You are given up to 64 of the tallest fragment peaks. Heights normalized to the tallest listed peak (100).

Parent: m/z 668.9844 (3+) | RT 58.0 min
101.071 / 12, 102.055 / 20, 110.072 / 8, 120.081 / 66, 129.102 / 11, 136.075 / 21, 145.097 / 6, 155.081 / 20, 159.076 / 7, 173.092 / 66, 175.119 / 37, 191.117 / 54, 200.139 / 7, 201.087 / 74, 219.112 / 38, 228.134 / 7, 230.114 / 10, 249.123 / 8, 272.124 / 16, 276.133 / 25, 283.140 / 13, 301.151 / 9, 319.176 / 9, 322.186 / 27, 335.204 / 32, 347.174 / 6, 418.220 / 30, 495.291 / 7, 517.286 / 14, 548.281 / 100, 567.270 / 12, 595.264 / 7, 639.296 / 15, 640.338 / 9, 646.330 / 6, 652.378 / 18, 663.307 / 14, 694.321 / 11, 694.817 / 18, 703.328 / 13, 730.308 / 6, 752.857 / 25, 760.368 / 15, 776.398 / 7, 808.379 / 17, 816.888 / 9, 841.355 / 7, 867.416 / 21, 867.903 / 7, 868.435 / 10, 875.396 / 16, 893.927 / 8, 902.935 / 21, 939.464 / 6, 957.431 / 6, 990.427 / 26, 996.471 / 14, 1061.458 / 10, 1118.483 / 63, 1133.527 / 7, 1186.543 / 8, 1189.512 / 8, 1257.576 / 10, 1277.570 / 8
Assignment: AEATQVQGSHGYIDPEFR (confident)
Modifications: none | Formula: C87H129N25O30 | Bonds covered: 14 of 17 | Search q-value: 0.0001 | Neutral mass: 2003.931 Da
Annotated peaks:
101.071 / 12 <imm(Q)>, 102.055 / 20 <imm(E)>, 110.072 / 8 <imm(H)>, 120.081 / 66 <imm(F)>, 129.102 / 11 <?>, 136.075 / 21 <imm(Y)>, 145.097 / 6 <?>, 155.081 / 20 <?>, 159.076 / 7 <?>, 173.092 / 66 <a2>, 175.119 / 37 <y1>, 191.117 / 54 <?>, 200.139 / 7 <QV-CO internal>, 201.087 / 74 <b2>, 219.112 / 38 <?>, 228.134 / 7 <QV internal>, 230.114 / 10 <TQ internal>, 249.123 / 8 <?>, 272.124 / 16 <b3>, 276.133 / 25 <?>, 283.140 / 13 <ATQ-H2O internal>, 301.151 / 9 <ATQ internal>, 319.176 / 9 <?>, 322.186 / 27 <y2>, 335.204 / 32 <?>, 347.174 / 6 <?>, 418.220 / 30 <?>, 495.291 / 7 <?>, 517.286 / 14 <?>, 548.281 / 100 <y4>, 567.270 / 12 <y9(2+)>, 595.264 / 7 <?>, 639.296 / 15 <y11(2+)>, 640.338 / 9 <?>, 646.330 / 6 <?>, 652.378 / 18 <?>, 663.307 / 14 <y5>, 694.321 / 11 <y12-H2O(2+)>, 694.817 / 18 <y12-NH3(2+)>, 703.328 / 13 <y12(2+)>, 730.308 / 6 <?>, 752.857 / 25 <y13(2+)>, 760.368 / 15 <?>, 776.398 / 7 <y6>, 808.379 / 17 <y14-NH3(2+)>, 816.888 / 9 <y14(2+)>, 841.355 / 7 <?>, 867.416 / 21 <y15(2+)>, 867.903 / 7 <?>, 868.435 / 10 <?>, 875.396 / 16 <?>, 893.927 / 8 <y16-H2O(2+)>, 902.935 / 21 <y16(2+)>, 939.464 / 6 <y7>, 957.431 / 6 <?>, 990.427 / 26 <?>, 996.471 / 14 <y8>, 1061.458 / 10 <?>, 1118.483 / 63 <?>, 1133.527 / 7 <y9>, 1186.543 / 8 <?>, 1189.512 / 8 <?>, 1257.576 / 10 <?>, 1277.570 / 8 <y11>

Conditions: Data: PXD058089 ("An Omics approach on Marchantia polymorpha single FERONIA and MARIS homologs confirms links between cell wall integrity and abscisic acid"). Material from Marchantia polymorpha was analysed. Conditions of this sample: run type: fraction series; material: thallus with rhizoids; pooled conditions: Tak-1, Tak-2, Mpfer-1, Mpmri-1; extract: strong cation exchange fractionation; fraction: SCX fraction 7. Peptides were produced with trypsin as the protease. Instrument: Q Exactive Plus (fragmentation by HCD).